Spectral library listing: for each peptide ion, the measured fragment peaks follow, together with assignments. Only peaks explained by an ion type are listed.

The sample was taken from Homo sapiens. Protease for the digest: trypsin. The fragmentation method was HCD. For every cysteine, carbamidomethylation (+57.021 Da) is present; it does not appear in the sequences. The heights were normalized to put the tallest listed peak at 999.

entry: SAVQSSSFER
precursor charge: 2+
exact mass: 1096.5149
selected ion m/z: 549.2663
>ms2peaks
#1 m/z 84.045 rel 486 assignment imm E-H2O
#2 m/z 101.072 rel 408 assignment imm Q
#3 m/z 102.056 rel 281 assignment imm E
#4 m/z 112.087 rel 176 assignment imm R-NH3
#5 m/z 131.082 rel 373 assignment a2
#6 m/z 159.077 rel 600 assignment b2
#7 m/z 175.119 rel 490 assignment y1
#8 m/z 258.145 rel 272 assignment b3
#9 m/z 411.693 rel 205 assignment y7-H2O(2+)
#10 m/z 538.266 rel 173 assignment y4
#11 m/z 625.293 rel 304 assignment y5
#12 m/z 712.328 rel 999 assignment y6
#13 m/z 823.364 rel 223 assignment y7-NH3
#14 m/z 840.387 rel 605 assignment y7
//
Conf.: 99%